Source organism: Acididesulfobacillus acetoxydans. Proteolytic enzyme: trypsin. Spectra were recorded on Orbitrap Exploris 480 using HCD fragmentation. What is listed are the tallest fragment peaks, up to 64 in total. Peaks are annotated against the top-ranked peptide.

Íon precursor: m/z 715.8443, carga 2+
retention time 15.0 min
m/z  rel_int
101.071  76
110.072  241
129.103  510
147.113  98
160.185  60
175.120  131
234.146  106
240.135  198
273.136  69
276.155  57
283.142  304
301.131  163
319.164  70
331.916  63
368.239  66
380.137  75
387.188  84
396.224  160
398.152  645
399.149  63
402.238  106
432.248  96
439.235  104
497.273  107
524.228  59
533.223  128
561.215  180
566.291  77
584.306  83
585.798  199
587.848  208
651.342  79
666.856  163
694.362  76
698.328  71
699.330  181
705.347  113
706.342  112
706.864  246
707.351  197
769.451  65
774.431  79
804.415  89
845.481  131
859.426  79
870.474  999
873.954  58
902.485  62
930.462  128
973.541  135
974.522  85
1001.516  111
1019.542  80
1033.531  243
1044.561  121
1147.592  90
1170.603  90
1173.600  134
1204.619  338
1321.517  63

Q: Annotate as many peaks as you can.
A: 101.07 (imm(Q)) | 110.07 (imm(H)) | 129.10 (y1-H2O) | 147.11 (y1) | 319.16 (y3) | 380.14 (b3-H2O) | 398.15 (b3) | 432.25 (y4) | 439.24 (internal PQNV) | 533.22 (a4) | 561.22 (b4) | 585.80 (y10 2+) | 870.47 (y8) | 1033.53 (y9) | 1170.60 (y10)

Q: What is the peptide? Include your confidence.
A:
#1 MEHYPQNVLGDK	secure

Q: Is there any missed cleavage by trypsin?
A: There are none.

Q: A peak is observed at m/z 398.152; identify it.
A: The peak at m/z 398.152 belongs to b3, i.e. the first 3 residues (MEH), charge 1+.